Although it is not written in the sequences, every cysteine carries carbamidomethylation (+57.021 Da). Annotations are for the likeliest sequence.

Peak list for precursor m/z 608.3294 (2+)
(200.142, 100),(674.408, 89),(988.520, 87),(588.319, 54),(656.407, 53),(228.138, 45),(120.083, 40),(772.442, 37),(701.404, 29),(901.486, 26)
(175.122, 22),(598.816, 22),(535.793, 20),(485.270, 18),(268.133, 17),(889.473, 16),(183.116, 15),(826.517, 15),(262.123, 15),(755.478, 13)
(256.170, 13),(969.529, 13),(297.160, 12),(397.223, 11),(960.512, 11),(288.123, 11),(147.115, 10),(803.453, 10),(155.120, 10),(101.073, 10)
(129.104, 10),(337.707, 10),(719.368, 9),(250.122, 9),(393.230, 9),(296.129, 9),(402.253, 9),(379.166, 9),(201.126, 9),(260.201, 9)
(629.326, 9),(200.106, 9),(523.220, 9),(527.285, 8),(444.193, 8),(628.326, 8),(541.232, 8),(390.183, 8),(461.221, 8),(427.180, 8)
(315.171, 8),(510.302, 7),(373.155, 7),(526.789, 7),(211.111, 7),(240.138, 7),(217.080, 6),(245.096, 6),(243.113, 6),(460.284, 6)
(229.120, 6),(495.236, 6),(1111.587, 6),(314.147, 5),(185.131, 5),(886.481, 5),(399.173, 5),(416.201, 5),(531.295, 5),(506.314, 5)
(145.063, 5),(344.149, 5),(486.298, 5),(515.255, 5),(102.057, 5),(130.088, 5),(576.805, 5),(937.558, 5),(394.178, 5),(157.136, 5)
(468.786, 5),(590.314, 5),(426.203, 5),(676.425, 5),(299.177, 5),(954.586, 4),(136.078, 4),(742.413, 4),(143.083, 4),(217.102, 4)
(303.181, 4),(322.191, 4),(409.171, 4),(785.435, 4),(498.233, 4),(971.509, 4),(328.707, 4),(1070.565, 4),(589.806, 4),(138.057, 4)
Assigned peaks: 175.122 y1 | 303.181 y2 | 402.253 y3 | 531.295 y4 | 588.319 y5 | 701.404 y6 | 772.442 y7 | 901.486 y8 | 988.520 y9 | 228.138 b2 | 315.171 b3 | 515.255 b5 | 211.111 b2-NH3 | 297.160 b3-H2O | 426.203 b4-H2O | 200.142 a2 | 288.123 int(SEA) | 101.073 Q immonium | 102.057 E immonium
Plausible peptides:
1) NLSEALGEVQR - 99%
Mods: none
Formula: C50H86N16O19
Calculated monoisotopic mass: 1214.6255 Da
Error: +15.4 ppm
Backbone bonds with an ion: 9 of 10
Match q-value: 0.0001
Residues whose order the peaks leave open: N1-L2
Likely also present: FNQAVPVAEIK/2 at m/z 608.35, with 147.115 y1 | 260.201 y2 | 262.123 b2 | 390.183 b3 | 460.284 y4 | 461.221 b4 | 656.407 y6 | 755.478 y7 | 826.517 y8

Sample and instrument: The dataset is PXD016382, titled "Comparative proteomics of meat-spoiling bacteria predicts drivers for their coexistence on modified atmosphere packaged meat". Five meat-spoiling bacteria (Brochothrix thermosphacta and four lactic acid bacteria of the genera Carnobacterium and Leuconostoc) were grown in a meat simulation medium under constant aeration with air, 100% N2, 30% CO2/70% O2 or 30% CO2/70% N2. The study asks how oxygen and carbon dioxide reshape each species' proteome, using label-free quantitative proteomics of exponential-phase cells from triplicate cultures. Conditions of this sample: material: bacterial cells; medium: meat simulation medium; time: exponential growth phase. Enzyme used for proteolysis: trypsin. These are HCD spectra acquired on Q Exactive HF-X.